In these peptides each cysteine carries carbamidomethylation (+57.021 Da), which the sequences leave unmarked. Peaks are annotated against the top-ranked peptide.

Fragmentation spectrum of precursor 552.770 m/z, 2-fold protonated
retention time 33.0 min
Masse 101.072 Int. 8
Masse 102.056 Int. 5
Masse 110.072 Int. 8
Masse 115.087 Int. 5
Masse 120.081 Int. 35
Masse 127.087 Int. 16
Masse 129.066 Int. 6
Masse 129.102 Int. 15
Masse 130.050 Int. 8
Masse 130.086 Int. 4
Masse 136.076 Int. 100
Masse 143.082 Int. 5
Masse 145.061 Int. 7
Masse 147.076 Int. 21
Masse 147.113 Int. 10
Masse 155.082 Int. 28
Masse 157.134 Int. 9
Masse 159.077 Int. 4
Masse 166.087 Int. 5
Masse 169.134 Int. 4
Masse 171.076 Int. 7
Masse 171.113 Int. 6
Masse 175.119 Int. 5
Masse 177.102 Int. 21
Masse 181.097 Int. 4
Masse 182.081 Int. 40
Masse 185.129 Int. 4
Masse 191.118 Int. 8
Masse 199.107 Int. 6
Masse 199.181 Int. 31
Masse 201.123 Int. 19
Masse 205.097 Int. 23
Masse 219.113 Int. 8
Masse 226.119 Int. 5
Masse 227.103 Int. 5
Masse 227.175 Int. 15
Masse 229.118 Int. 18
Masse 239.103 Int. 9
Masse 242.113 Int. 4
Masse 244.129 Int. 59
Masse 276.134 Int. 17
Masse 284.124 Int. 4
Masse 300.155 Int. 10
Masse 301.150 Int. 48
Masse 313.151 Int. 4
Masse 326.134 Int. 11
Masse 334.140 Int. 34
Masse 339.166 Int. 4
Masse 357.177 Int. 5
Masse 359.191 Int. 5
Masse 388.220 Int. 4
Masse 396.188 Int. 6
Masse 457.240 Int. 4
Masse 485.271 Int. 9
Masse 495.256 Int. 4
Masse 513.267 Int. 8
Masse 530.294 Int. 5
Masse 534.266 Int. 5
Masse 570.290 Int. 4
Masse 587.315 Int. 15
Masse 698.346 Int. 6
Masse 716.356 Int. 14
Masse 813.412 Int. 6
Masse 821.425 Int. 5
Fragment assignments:
101.072	a2
129.066	b2
130.050	y1-NH3
136.076	immonium Y
147.076	y1
226.119	y2-H2O
227.103	y2-NH3
244.129	y2
284.124	y3-NH3
301.150	y3
357.177	internal PTGT
457.240	y5
513.267	internal PTGTGV
698.346	y8-H2O
716.356	y8
813.412	y9
Peptide matches:
  AGYPTGTGVGPQ (0.99)
Modifications: none
Elemental formula: C48H73N13O17
Monoisotopic mass: 1103.5247 Da
Share of listed intensity explained: 37%
Cleavages seen: 7 of 11
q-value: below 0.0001
Source protein: Elastin (ELN, P15502)
Species: Homo sapiens
Observed mass: 1103.525 Da
Cleavage: one end was not made by the enzyme
Order taken from the database: A1-G2, T5-T7, G8-V9

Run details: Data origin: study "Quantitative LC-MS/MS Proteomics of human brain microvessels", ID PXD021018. Source species: Homo sapiens. Sample conditions: material: brain microvessels; extract: tryptic peptides (FASP). The peptides result from digestion with trypsin. Precursors were fragmented using HCD; instrument: Q Exactive HF.